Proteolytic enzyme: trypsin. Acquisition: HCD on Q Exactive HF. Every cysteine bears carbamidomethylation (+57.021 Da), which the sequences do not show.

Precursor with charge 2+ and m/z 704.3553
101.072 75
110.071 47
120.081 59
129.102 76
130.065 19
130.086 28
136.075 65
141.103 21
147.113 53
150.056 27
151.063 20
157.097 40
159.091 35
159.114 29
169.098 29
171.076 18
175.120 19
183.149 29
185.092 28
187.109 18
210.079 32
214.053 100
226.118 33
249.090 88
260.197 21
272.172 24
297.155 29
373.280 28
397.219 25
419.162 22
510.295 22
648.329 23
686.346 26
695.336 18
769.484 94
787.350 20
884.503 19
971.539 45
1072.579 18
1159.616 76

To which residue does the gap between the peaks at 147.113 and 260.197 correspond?
Observed 113.084, residue mass 113.084, matched to leucine or isoleucine (L/I).

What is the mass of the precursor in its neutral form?
1406.696 Da, i.e. (m/z − 1.00728) × 2.

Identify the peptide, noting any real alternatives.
{"TM[Oxidation]STSDPAEVLIK": 0.99}

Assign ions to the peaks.
y1-H2O at 129.102, y1-NH3 at 130.086, y1 at 147.113, b2-CH4SO at 185.092, b2 at 249.090, y2 at 260.197, y3 at 373.280, b4-H2O at 419.162, y7 at 769.484, y8 at 884.503, y9 at 971.539, y10 at 1072.579, y11 at 1159.616

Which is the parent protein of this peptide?
Protein LYRIC (Mtdh, Q80WJ7), residues 489 to 501.

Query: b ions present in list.
b2.

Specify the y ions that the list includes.
y1, y2, y3, y7, y8, y9, y10 and y11.

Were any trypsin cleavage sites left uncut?
The peptide contains none.